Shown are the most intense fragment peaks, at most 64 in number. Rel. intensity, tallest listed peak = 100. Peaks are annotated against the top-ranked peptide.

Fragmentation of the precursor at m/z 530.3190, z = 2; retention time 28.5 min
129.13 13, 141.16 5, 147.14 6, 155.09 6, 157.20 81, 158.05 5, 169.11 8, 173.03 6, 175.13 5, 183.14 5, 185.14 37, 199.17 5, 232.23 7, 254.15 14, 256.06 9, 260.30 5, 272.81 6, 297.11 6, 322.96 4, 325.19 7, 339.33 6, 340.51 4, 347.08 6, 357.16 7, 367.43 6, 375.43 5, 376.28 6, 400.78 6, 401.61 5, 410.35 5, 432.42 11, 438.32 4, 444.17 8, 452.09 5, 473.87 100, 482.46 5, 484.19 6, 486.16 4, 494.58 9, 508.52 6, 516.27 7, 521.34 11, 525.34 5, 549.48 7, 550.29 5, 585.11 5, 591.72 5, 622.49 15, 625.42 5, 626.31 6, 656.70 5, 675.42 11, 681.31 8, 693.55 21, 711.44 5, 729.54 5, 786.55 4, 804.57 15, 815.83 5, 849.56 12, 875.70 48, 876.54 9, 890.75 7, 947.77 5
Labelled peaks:
m/z 147.14: y1 +K
m/z 260.30: y2 +L
m/z 525.34: y4 +HQ
m/z 622.49: y5 +P
m/z 693.55: y6 +A
m/z 849.56: y8 +GV
m/z 473.87: y9(2+) +P
m/z 367.43: b4
m/z 438.32: b5 +A
m/z 129.13: y1-H2O
m/z 675.42: y6-H2O
m/z 339.33: a4
m/z 521.34: precursor-H2O(2+)
Candidates: {"LPGVAPHQLK": 0.99}
Modified residues: none | Calculated monoisotopic mass: 1058.6237 Da | Precursor mass error: -0.2 ppm | Explained intensity: 31% | Cleavages seen: 7 of 9 | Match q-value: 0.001 | Measured neutral mass: 1058.623 Da | Order not shown by the fragments: G3-V4, H7-Q8

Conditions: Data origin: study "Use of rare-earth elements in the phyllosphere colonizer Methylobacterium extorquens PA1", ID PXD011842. The sample under study is from Methylorubrum extorquens PA1. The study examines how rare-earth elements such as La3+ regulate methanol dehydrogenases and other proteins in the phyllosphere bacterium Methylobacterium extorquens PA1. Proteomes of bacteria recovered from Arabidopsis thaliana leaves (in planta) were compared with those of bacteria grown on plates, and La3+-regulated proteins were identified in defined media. Protease used: trypsin. MS instrument: Orbitrap Fusion | fragmentation: HCD. Expect fragment mass errors of up to 0.5 m/z.